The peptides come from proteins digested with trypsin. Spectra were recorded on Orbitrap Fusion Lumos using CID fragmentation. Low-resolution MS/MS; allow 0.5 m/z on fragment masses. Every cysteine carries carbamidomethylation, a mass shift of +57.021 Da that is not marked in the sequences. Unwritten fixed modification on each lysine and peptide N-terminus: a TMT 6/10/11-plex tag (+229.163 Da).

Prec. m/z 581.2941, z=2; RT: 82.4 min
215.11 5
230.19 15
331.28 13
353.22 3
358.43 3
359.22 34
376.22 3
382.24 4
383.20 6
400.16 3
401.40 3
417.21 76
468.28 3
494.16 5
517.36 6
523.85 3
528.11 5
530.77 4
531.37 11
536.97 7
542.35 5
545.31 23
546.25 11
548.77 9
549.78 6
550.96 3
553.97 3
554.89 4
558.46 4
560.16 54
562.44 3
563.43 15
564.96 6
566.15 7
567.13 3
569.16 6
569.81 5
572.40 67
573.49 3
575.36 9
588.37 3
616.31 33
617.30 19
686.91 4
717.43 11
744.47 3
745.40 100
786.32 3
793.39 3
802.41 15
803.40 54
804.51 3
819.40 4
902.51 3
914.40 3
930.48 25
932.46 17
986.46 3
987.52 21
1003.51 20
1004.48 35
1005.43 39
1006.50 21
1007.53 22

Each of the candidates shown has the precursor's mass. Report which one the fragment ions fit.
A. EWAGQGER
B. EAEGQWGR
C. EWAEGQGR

C, which is EWAEGQGR.

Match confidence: secure, 99%
Identified fragments: {"y2-NH3": 215.11, "a1": 331.28, "b1": 359.22, "y4-NH3": 400.16, "y4": 417.21, "a2": 517.36, "b2": 545.31, "y5": 546.25, "precursor-H2O 2+": 572.40, "a3": 588.37, "b3": 616.31, "y6": 617.30, "a4": 717.43, "b4": 745.40, "y7-NH3": 786.32, "b5": 802.41, "y7": 803.40, "y7 13C": 804.51, "a6": 902.51, "b6": 930.48, "b7": 987.52}